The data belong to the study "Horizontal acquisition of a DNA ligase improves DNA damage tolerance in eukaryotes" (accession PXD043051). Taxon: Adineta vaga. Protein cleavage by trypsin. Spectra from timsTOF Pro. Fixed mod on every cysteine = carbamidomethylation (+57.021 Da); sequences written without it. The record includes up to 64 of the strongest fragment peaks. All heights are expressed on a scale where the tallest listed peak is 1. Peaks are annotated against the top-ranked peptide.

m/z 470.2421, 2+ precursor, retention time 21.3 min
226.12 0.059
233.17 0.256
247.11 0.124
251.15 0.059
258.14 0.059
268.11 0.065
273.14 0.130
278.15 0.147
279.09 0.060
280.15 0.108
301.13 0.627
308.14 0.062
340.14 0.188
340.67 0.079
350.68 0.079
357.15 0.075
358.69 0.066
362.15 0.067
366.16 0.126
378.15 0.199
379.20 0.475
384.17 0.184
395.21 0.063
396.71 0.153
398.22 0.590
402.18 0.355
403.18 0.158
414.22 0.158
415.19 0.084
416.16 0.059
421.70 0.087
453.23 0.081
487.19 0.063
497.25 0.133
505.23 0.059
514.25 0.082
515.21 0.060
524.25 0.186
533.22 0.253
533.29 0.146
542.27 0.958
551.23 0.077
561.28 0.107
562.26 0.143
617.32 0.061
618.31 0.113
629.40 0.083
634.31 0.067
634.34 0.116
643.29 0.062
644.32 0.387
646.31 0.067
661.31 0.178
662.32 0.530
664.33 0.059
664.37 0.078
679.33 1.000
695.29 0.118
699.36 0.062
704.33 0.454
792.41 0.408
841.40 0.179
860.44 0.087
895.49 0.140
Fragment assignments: 278.15 y2 +MK | 379.20 y3 +T | 542.27 y4 +Y | 679.33 y5 +H | 792.41 y6 +L | 396.71 y6^2 | 398.22 b3 +FLH | 561.28 b4 +Y | 662.32 b5 +T | 524.25 y4-H2O | 661.31 y5-H2O | 644.32 b5-H2O | 233.17 a2 | 533.29 a4 | 634.34 a5 | 251.15 LH internal | 273.14 HY-CO internal | 301.13 HY internal | 414.22 LHY internal | 533.22 HYTM internal
Top hit: FLHYTMK
Reliability: high
PTMs: none | Elemental formula: C45H66N10O10S | Precursor mass error: +1.3 ppm | Explained intensity: 59% | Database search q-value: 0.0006 | Neutral mass: 938.470 Da | Stretches of unproven order: M6-K7